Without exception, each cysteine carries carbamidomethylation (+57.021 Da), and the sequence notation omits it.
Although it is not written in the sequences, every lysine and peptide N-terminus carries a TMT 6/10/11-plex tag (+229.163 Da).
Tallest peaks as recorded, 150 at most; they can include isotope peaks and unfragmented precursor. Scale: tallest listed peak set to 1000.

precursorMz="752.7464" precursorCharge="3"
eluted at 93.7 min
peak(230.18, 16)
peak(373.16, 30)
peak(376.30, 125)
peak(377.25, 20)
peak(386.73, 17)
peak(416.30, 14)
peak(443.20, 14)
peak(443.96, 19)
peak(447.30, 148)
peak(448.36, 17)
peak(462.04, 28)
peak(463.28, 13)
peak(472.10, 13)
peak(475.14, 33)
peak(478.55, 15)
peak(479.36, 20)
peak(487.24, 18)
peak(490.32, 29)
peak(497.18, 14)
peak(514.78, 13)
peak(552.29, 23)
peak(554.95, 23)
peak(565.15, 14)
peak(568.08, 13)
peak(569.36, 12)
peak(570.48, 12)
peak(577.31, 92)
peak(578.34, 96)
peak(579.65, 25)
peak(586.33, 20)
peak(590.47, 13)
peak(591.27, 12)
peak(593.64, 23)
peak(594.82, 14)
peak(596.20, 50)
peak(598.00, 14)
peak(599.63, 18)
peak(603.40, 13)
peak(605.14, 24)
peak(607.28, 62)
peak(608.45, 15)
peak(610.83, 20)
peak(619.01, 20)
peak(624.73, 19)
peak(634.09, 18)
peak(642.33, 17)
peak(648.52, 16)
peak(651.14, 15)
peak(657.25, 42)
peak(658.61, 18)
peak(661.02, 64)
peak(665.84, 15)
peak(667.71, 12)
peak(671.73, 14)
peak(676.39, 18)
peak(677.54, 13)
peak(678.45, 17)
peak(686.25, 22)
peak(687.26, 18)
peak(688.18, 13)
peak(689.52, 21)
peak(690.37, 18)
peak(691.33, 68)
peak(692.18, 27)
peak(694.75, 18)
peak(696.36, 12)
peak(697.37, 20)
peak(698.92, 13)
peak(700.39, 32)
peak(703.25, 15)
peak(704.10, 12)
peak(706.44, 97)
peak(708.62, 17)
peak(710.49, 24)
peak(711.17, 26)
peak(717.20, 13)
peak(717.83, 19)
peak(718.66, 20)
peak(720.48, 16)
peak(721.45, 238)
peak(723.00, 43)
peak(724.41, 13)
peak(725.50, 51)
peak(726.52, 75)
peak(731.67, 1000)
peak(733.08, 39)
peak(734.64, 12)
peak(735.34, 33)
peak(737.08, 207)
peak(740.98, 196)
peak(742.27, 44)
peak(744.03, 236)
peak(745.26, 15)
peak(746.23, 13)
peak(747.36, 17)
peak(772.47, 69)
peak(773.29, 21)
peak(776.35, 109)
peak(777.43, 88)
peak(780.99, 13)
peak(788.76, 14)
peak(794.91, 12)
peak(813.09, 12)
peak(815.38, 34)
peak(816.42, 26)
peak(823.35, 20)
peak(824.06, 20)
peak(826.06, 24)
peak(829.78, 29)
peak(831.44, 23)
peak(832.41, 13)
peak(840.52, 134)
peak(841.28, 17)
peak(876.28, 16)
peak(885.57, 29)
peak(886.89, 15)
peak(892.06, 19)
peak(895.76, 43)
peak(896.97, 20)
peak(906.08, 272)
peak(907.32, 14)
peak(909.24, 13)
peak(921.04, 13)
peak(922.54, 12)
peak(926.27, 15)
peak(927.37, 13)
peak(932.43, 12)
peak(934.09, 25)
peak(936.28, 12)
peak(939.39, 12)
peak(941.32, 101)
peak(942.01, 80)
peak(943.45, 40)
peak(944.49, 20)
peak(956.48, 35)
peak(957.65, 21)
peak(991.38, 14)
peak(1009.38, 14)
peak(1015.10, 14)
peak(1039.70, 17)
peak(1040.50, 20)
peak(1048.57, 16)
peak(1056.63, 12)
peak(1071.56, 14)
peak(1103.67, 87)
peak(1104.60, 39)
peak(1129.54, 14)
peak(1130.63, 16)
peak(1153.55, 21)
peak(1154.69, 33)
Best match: SVAVADLAM[+15.9949]PLQAHCAK
Estimated confidence: confident
Modified residues: oxidation on M9
Molecular formula: C92[13C]8H168N24[15N]2O28S2
Matched intensity: 19%
Source protein: arginine--tRNA ligase (PAPYR_3916, A0ABQ8UKX4)
Protein's organism: Paratrimastix pyriformis
Residues the ladder does not order: S1-D6, L7-A8, P10-L11, A13-H14
Marked peaks: 721.45 b12++; 447.30 y2; 376.30 y1; 941.32 b16++; 577.31 y8++; 1103.67 b9; 772.47 b6; 607.28 y3; 943.45 y6; 1104.60 b9 iso1; 956.48 b8; 815.38 y5; 957.65 b8 iso1; 1153.55 y8; 773.29 b6 iso1; 944.49 y6 iso1; 377.25 y1 iso1; 448.36 y2 iso1; 608.45 y3 iso1

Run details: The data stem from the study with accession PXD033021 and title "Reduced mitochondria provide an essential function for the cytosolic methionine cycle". Organism of origin: Paratrimastix pyriformis. Sample details: material: cells; tmt channels: differential centrifugation subcellular fractions (LOPIT). Peptides were produced with trypsin as the protease. Fragmentation was carried out by CID, with Orbitrap Fusion as the instrument. Fragments were measured at unit resolution, so match them within 0.5 m/z.